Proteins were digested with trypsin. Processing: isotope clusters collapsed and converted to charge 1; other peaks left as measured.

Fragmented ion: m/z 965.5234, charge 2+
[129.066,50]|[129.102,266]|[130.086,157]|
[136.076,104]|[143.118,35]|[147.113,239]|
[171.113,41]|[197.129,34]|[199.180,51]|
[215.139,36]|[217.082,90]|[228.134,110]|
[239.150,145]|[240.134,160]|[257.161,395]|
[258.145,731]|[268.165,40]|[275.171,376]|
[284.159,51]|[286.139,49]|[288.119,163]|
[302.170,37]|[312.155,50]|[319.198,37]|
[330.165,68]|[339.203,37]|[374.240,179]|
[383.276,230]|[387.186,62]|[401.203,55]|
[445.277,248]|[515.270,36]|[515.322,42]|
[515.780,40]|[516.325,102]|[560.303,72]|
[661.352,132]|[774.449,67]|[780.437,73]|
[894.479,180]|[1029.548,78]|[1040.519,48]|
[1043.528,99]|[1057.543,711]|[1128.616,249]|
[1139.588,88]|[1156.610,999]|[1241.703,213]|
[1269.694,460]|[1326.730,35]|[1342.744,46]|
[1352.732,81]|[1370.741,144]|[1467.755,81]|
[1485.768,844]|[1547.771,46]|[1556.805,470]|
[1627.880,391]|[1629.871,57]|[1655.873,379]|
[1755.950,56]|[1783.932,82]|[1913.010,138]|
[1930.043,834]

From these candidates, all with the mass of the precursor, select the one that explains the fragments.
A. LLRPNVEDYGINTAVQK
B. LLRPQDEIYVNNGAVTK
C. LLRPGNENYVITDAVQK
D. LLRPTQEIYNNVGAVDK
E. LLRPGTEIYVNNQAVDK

LLRPGNENYVITDAVQK, candidate C.

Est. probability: 0.99
Fragment ions: 129.102 y1-H2O, 130.086 y1-NH3, 136.076 immonium Y, 143.118 internal-AV-CO, 147.113 y1, 171.113 internal-AV, 197.129 internal-IT-H2O, 199.180 a2, 215.139 internal-IT, 217.082 internal-TD, 228.134 internal-VQ, 257.161 y2-H2O, 258.145 y2-NH3, 275.171 y2, 286.139 internal-DAV, 288.119 internal-TDA, 312.155 internal-ITD-H2O, 330.165 internal-ITD, 374.240 y3, 383.276 b3, 387.186 internal-TDAV, 401.203 internal-ITDA, 445.277 y4, 560.303 y5, 661.352 y6, 780.437 b7, 894.479 b8, 1029.548 a9, 1040.519 b9-NH3, 1057.543 b9, 1128.616 a10, 1139.588 b10-NH3, 1156.610 b10, 1241.703 a11, 1269.694 b11, 1342.744 a12, 1352.732 b12-H2O, 1370.741 b12, 1467.755 b13-H2O, 1485.768 b13, 1547.771 y14, 1556.805 b14, 1627.880 a15, 1655.873 b15, 1755.950 a16, 1783.932 b16, 1930.043 precursor